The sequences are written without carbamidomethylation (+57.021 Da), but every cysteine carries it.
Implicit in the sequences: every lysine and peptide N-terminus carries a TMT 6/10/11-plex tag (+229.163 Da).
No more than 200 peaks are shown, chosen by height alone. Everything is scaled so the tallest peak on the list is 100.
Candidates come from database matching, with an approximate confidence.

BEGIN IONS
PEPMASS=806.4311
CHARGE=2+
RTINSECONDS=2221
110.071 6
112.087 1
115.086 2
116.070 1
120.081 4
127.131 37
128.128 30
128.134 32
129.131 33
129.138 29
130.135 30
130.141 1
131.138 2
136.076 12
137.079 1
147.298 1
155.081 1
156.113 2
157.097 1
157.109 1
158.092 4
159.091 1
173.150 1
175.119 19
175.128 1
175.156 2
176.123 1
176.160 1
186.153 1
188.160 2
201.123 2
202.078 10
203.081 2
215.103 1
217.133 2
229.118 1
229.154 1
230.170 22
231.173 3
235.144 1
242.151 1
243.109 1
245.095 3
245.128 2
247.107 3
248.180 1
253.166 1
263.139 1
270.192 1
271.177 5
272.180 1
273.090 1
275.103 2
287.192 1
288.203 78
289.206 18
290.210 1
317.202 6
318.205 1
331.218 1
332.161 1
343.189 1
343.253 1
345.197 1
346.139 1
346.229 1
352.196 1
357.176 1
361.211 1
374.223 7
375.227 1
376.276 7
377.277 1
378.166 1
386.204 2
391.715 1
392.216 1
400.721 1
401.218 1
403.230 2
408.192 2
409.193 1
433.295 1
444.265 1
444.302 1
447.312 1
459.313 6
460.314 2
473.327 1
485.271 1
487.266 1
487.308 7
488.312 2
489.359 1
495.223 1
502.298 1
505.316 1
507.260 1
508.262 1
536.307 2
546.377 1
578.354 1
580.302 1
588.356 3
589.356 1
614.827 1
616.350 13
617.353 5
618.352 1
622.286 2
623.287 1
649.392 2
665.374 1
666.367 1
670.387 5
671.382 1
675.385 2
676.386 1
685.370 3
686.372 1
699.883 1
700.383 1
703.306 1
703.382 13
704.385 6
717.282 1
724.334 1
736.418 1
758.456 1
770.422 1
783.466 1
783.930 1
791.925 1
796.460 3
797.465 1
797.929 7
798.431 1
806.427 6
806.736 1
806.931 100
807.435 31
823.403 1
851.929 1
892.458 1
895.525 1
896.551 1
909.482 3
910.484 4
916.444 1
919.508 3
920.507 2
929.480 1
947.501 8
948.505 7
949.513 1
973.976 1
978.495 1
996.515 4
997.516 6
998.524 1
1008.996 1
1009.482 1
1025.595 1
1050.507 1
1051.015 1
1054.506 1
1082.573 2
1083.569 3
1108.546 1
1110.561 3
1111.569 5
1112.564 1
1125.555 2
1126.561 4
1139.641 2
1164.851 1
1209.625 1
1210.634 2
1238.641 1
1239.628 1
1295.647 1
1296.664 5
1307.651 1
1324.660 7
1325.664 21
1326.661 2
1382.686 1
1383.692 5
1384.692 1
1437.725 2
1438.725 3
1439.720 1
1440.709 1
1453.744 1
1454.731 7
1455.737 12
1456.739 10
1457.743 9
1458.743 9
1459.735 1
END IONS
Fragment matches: [(175.119, "y1 +R"), (288.203, "y2 +L"), (403.230, "y3 +D"), (502.298, "y4 +V"), (909.482, "y7 +PFY"), (996.515, "y8 +S"), (1125.555, "y9 +E"), (1238.641, "y10 +I"), (317.202, "b1 +S"), (374.223, "b2 +G"), (487.308, "b3 +I"), (616.350, "b4 +E"), (703.382, "b5 +S"), (947.501, "b7 +PF"), (1110.561, "b8 +Y"), (1209.625, "b9 +V"), (1324.660, "b10 +D"), (157.109, "y1-H2O"), (158.092, "y1-NH3"), (270.192, "y2-H2O"), (271.177, "y2-NH3"), (386.204, "y3-NH3"), (485.271, "y4-NH3"), (892.458, "y7-NH3"), (978.495, "y8-H2O"), (685.370, "b5-H2O"), (346.229, "a2"), (459.313, "a3"), (588.356, "a4"), (675.385, "a5"), (919.508, "a7"), (1082.573, "a8"), (1296.664, "a10"), (806.427, "parent(2+)"), (201.123, "internal DL-CO"), (215.103, "internal VD"), (217.133, "internal PF-CO"), (229.118, "internal DL"), (235.144, "internal YV-CO"), (245.128, "internal PF"), (263.139, "internal YV"), (332.161, "internal SPF"), (378.166, "internal YVD"), (408.192, "internal PFY"), (495.223, "internal SPFY"), (507.260, "internal PFYV"), (622.286, "internal PFYVD"), (112.087, "imm R-NH3"), (120.081, "imm F"), (136.076, "imm Y"), (230.170, "tag ion"), (127.131, "tag reporter"), (128.128, "tag reporter"), (128.134, "tag reporter"), (129.131, "tag reporter"), (129.138, "tag reporter"), (130.135, "tag reporter"), (130.141, "tag reporter"), (131.138, "tag reporter"), (137.079, "imm Y+i"), (176.123, "y1+i"), (231.173, "tag ion+i"), (272.180, "y2-NH3+i"), (289.206, "y2+i"), (290.210, "y2+2i"), (318.205, "b1+i"), (375.227, "b2+i"), (460.314, "a3+i"), (488.312, "b3+i"), (589.356, "a4+i"), (617.353, "b4+i"), (618.352, "b4+2i"), (623.287, "internal PFYVD+i"), (676.386, "a5+i"), (686.372, "b5-H2O+i"), (704.385, "b5+i"), (920.507, "a7+i"), (948.505, "b7+i"), (949.513, "b7+2i"), (1083.569, "a8+i")]
Best hit: SGIESPFYVDLR (very strong, 99%)
Modifications: only the fixed ones
Monoisotopic mass: 1610.8507 Da
Intensity explained: 59%
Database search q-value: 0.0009
Precursor neutral mass: 1610.848 Da
Order not fixed by the main ion series: P6-F7

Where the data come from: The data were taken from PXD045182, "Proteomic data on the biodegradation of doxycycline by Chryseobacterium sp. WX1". Sample: Chryseobacterium sp. P567. The sample: strain: WX1; material: cells; time: 24 h; medium: doxycycline degradation medium. Protease for the digest: trypsin. Instrument: Orbitrap Exploris 480, HCD.